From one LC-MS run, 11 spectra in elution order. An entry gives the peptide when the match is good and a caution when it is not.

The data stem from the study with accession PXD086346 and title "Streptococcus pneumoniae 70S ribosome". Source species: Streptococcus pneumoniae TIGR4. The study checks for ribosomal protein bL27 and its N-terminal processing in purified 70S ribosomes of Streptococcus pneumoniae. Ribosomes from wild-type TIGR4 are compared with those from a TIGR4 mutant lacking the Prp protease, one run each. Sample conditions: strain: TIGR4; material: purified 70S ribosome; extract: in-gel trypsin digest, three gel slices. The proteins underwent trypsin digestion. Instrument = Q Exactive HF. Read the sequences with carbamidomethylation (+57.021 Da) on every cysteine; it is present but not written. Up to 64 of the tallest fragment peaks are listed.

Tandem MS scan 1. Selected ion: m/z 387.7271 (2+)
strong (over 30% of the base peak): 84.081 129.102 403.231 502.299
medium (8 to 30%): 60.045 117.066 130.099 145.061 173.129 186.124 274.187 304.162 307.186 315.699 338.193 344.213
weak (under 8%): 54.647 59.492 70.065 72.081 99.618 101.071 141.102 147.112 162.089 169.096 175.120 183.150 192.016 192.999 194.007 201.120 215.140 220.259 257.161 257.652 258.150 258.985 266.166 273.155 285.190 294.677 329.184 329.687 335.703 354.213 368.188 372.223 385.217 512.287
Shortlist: {"SGKVERV": 0.90}
Molecular formula: C32H59N11O11
Order not shown by the fragments: none
Ion assignments: 60.045: a1 | 72.081: imm. V | 84.081: imm. K-NH3 | 117.066: a2 | 145.061: b2 | 186.124: internal GK | 257.161: y2-NH3 | 273.155: b3 | 274.187: y2 | 285.190: internal GKV | 307.186: y5-NH3(2+) | 315.699: y5(2+) | 329.184: b6(2+) | 335.703: y6-NH3(2+) | 344.213: y6(2+) | 354.213: b4-H2O | 372.223: b4 | 385.217: y3-H2O | 403.231: y3 | 502.299: y4

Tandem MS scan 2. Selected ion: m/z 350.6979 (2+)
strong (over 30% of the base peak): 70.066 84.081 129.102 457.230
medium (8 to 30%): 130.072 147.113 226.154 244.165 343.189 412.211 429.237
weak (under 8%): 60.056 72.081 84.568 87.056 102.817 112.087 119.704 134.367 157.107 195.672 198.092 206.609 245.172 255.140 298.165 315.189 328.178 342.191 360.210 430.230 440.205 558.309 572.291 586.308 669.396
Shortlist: none found

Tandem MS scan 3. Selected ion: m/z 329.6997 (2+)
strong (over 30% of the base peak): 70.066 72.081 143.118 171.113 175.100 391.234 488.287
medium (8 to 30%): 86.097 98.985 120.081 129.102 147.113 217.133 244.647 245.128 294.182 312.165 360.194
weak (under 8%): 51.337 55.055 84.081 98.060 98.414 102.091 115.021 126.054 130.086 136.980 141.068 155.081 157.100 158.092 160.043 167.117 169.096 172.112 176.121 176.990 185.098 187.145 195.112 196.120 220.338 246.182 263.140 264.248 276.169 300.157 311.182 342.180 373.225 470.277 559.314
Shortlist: no reliable match

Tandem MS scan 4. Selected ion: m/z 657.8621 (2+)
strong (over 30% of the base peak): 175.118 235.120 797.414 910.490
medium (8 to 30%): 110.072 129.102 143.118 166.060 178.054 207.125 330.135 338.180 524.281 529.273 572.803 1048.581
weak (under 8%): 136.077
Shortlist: none found

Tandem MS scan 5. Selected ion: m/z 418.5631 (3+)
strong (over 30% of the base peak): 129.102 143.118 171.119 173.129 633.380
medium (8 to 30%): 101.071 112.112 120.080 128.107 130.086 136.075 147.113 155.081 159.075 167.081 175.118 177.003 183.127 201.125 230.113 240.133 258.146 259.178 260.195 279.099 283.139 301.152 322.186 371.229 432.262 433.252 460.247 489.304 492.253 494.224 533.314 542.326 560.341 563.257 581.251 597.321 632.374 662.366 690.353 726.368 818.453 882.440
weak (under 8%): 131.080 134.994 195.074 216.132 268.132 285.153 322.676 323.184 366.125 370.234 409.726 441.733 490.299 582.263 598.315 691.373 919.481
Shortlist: {"SKYDSLATQIK": 0.99}
Molecular formula: C55H92N14O19
Order not shown by the fragments: S1-K2, Y3-D4, T8-Q9
Ion assignments: 101.071: imm. Q | 129.102: y1-H2O | 130.086: y1-NH3 | 136.075: imm. Y | 147.113: y1 | 216.132: b2 | 260.195: y2 | 371.229: y3-NH3 | 489.304: y4 | 494.224: b4 | 542.326: y5-H2O | 560.341: y5 | 563.257: b5-H2O | 581.251: b5

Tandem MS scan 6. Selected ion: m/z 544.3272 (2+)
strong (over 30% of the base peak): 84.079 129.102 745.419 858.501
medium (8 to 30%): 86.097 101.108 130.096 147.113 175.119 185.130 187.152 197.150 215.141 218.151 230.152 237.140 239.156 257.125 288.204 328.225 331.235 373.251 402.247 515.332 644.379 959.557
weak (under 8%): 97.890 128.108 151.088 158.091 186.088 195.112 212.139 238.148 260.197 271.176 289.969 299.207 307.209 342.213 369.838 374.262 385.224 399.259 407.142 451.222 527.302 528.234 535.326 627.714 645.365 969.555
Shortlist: {"KTITEIGGLR": 0.99}
Molecular formula: C47H86N14O15
Order not shown by the fragments: none
Ion assignments: 86.097: imm. L/I | 101.108: a1 | 158.091: y1-NH3 | 175.119: y1 | 212.139: b2-H2O | 230.152: b2 | 271.176: y2-NH3 | 288.204: y2 | 385.224: y4-NH3 | 402.247: y4 | 515.332: y5 | 535.326: p-H2O(2+) | 644.379: y6 | 745.419: y7 | 858.501: y8 | 959.557: y9

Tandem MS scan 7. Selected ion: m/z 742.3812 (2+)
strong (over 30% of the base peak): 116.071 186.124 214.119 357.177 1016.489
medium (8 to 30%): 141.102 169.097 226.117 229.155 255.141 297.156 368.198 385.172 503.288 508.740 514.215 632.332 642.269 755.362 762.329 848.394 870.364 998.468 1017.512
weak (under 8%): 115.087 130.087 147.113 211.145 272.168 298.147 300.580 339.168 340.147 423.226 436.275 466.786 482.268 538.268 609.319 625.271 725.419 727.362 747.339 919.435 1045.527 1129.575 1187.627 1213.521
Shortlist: {"APQAAGIIHSDFEK": 0.90}
Molecular formula: C66H102N18O21
Order not shown by the fragments: A1-P2, G6-I8, S10-D11, F12-E13
Ion assignments: 130.087: y1-NH3 | 141.102: a2 | 147.113: y1 | 169.097: b2 | 297.156: b3 | 368.198: b4 | 423.226: y3 | 625.271: y5 | 762.329: y6 | 1045.527: y9 | 1187.627: y11

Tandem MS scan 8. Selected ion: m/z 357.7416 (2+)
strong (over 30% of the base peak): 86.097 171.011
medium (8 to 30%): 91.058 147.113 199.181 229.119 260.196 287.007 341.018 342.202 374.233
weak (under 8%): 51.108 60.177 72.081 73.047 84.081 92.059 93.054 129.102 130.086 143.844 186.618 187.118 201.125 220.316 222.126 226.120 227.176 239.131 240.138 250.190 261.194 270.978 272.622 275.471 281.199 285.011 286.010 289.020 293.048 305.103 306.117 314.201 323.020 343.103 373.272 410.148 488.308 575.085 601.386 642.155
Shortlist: unknown

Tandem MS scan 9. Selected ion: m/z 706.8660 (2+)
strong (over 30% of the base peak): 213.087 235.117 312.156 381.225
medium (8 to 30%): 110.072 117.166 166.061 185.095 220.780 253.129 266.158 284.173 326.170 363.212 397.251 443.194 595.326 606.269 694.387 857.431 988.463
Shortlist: {"IPDVMYVVDPHK": 0.90}
Molecular formula: C65H101N15O18S
Order not shown by the fragments: I1-D3, V4-Y6, V8-D9, H11-K12
Ion assignments: 110.072: imm. H | 284.173: y2 | 312.156: internal PDV | 326.170: b3 | 363.212: y3-H2O | 381.225: y3 | 443.194: internal PDVM | 595.326: y5 | 694.387: y6

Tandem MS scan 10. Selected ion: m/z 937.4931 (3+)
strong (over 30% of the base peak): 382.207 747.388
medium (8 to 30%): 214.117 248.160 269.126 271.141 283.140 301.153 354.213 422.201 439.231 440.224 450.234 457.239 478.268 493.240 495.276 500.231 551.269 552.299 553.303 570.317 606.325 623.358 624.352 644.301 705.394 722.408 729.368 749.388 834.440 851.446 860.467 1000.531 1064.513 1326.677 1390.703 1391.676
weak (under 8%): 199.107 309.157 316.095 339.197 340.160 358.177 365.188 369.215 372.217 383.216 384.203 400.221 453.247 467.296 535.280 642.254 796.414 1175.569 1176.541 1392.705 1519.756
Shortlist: {"SVNVGLPGNLLQVEPTQGM[Oxidation]IPVTSDTK": 0.90}
Molecular formula: C121H204N32O42S
Order not shown by the fragments: S1-N3, P7-V13, P15-Q17, G18-M19, P21-V22, T23-D25, T26-K27
Ion assignments: 199.107: internal PT | 214.117: internal VN | 248.160: y2 | 269.126: internal PGN | 271.141: internal NVG | 283.140: b3-H2O | 301.153: b3 | 358.177: internal M[Oxidation]IP | 365.188: y7-H2O(2+) | 382.207: b4-H2O | 400.221: b4 | 439.231: b5-H2O | 457.239: b5 | 551.269: y5 | 553.303: b6-NH3 | 570.317: b6 | 729.368: y7-H2O | 747.388: y7 | 860.467: y8 | 1000.531: y10-CH4SO | 1064.513: y10 | 1175.569: y11-NH3 | 1390.703: y13 | 1519.756: y14

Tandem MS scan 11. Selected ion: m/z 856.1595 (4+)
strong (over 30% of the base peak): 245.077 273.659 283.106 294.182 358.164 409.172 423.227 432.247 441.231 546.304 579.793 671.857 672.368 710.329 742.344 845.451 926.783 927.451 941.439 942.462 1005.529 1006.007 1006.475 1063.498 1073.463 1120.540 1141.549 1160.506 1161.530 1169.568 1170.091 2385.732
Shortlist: {"LDENGDPTLEVNDKGGYFDLAPTDLADNTRR": 0.60, "other": 0.40}
Ion assignments: 273.659: y4(2+) | 358.164: b3 | 423.227: y7(2+) | 441.231: internal PTLE | 546.304: y4 | 579.793: y10(2+) | 671.857: y12(2+) | 845.451: y7 | 926.783: y25(3+) | 941.439: y17(2+) | 942.462: y8-H2O | 1141.549: y10-NH3 | 1169.568: y21(2+)